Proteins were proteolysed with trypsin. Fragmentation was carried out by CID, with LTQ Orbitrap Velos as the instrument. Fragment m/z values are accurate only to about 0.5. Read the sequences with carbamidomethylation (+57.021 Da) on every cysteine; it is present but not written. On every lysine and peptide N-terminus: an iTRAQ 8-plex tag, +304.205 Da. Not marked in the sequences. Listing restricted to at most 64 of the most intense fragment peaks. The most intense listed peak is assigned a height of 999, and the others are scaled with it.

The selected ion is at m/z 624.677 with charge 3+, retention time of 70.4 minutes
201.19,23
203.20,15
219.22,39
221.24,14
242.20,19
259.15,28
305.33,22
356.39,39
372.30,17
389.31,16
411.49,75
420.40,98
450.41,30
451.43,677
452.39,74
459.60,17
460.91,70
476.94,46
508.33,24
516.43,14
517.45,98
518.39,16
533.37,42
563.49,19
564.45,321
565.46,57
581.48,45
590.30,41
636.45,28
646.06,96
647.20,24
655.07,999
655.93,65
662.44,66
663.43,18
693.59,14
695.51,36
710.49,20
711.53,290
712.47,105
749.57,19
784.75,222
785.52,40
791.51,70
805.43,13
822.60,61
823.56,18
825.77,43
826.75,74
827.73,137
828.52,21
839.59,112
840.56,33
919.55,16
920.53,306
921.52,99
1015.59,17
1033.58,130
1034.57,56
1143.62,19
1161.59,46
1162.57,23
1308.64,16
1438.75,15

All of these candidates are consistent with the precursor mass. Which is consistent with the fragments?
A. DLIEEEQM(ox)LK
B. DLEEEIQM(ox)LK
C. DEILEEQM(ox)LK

B, that is, DLEEEIQM(ox)LK. A count of matched b and y ions gives 11 for A, 14 for B and 10 for C.

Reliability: confident, 99%
Fragment assignments: 356.39 y3^2+ | 420.40 b1 or y4^2+ | 451.43 y1 | 452.39 y1 13C | 460.91 b5^2+ | 476.94 y5^2+ | 508.33 b6-H2O^2+ | 517.45 b6^2+ | 533.37 b2 | 564.45 y2 | 565.46 y2 13C | 581.48 b7^2+ | 646.06 b8-H2O^2+ | 655.07 b8^2+ | 662.44 b3 | 663.43 b3 13C | 711.53 y3 | 712.47 y3 13C | 791.51 b4 | 822.60 y4-NH3 | 823.56 y4-NH3 13C | 839.59 y4 | 840.56 y4 13C | 920.53 b5 | 921.52 b5 13C | 1033.58 b6 | 1034.57 b6 13C | 1161.59 b7 | 1162.57 b7 13C